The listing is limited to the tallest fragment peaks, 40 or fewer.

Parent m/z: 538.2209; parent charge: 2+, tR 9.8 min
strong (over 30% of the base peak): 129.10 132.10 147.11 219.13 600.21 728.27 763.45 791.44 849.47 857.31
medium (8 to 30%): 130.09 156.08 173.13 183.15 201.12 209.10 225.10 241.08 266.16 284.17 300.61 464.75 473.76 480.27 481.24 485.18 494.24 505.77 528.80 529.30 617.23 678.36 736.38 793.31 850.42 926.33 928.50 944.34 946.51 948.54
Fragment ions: 132.10 (y1) | 201.12 (y2-H2O) | 209.10 (b2) | 219.13 (y2) | 300.61 (b5²⁺) | 485.18 (b4) | 600.21 (b5) | 728.27 (b6) | 793.31 (b7-CH4SO) | 857.31 (b7) | 926.33 (b8-H2O) | 944.34 (b8)
Match: HAM[Oxidation]EDQESL
Match probability: 99%
Formula: C42H66N12O19S; Precursor mass error: -1.4 ppm; Matched intensity: 30%; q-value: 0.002; Protein: Protein phosphatase Slingshot homolog 2 (SSH2, Q76I76); Observed mass: 1074.427 Da

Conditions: Sampled organism(s): Homo sapiens. Sample details: strain: LP-1; material: cell line MHC class I immunopeptides; extract: sequential acetonitrile elution (mix). These peptides were analyzed without prior protease digestion. The instrument was Q Exactive, and the fragmentation method was HCD.